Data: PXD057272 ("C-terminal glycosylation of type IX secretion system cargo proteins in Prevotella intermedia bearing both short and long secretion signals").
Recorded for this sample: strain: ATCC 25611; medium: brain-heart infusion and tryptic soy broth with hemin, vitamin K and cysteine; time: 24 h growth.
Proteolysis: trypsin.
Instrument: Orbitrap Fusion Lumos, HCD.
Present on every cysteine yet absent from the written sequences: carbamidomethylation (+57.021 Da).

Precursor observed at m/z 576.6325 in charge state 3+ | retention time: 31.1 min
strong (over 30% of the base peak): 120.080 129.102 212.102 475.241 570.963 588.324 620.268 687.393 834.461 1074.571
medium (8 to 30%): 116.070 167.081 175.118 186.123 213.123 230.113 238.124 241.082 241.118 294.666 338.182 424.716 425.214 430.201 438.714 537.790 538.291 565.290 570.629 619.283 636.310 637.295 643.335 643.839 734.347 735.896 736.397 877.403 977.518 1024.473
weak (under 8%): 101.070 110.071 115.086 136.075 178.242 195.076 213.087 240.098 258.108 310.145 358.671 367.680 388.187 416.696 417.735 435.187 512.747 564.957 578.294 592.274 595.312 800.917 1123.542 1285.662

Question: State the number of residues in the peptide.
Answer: Peptide length = 14 residues.

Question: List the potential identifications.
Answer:
* QEGKPNPE[Methyl]FVLHYR (strong)

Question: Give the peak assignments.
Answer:
  101.07 a(1)+
  110.07 imm. H
  120.08 imm. F
  136.08 imm. Y
  175.12 y(1)+
  186.12 GK internal
  212.10 PN internal
  213.12 PE[Methyl]-CO internal
  230.11 a(2)+
  238.12 y(3)++
  240.10 b(2)-H2O+
  241.08 b(2)-NH3+
  241.12 PE[Methyl] internal
  258.11 b(2)+
  294.67 y(4)++
  338.18 y(2)+
  367.68 b(7)-NH3++
  388.19 PE[Methyl]F internal
  417.74 y(6)++
  425.21 b(4)-H2O+
  438.71 b(8)-H2O++
  475.24 y(3)+
  537.79 y(8)++
  538.29 y(8)++ isotope
  570.63 parent-H2O+++
  570.96 parent-NH3+++
  588.32 y(4)+
  636.31 b(6)-H2O+
  637.30 b(6)-NH3+
  643.34 y(10)++
  643.84 y(10)++ isotope
  687.39 y(5)+
  734.35 b(7)-NH3+
  735.90 y(12)++
  736.40 y(12)++ isotope
  834.46 y(6)+
  877.40 b(8)-NH3+
  977.52 y(7)+
  1024.47 b(9)-NH3+
  1074.57 y(8)+
  1123.54 b(10)-NH3+
  1285.66 y(10)+

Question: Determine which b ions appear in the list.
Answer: b2.